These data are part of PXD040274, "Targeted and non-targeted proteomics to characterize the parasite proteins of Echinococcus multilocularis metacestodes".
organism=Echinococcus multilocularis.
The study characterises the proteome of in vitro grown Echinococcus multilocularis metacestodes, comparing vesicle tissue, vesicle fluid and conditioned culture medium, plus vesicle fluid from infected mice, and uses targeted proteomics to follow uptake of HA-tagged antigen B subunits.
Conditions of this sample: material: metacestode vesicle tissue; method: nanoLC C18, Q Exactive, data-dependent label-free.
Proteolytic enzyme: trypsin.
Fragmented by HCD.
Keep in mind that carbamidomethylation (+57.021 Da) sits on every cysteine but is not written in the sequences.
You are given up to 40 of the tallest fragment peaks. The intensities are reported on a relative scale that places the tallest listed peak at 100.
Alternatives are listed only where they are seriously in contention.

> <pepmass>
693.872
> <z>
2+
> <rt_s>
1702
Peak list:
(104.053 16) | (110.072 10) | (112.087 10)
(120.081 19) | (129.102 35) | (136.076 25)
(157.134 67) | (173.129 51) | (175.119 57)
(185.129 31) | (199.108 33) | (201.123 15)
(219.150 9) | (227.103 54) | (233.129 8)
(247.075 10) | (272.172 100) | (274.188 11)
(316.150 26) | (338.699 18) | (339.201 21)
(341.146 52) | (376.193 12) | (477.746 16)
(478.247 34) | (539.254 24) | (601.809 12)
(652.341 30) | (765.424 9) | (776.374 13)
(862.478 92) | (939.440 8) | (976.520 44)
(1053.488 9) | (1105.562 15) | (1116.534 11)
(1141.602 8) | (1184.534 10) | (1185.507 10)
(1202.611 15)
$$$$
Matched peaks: 175.12 (y(1)), 376.19 (y(3)), 539.25 (y(4)), 652.34 (y(5)), 765.42 (y(6)), 862.48 (y(7)), 976.52 (y(8)), 1105.56 (y(9)), 1202.61 (y(10)), 601.81 (y(10)^2), 185.13 (b(2)), 157.13 (a(2)), 199.11 (internal PE-28), 227.10 (internal PE), 341.15 (internal PEN), 112.09 (R-17 immonium), 136.08 (Y immonium)
Best hit: LAPENPILYSNR
Confidence: 99%
Modifications: none; Molecular formula: C62H99N17O19; Monoisotopic mass: 1385.7303 Da; Bond coverage: 9 of 11; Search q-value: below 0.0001; Protein: RNA polymerase II-associated protein 3 (EmuJ_000796400, A0A068YDT8); Residues: 149-160; Species: Echinococcus multilocularis; Observed mass: 1385.729 Da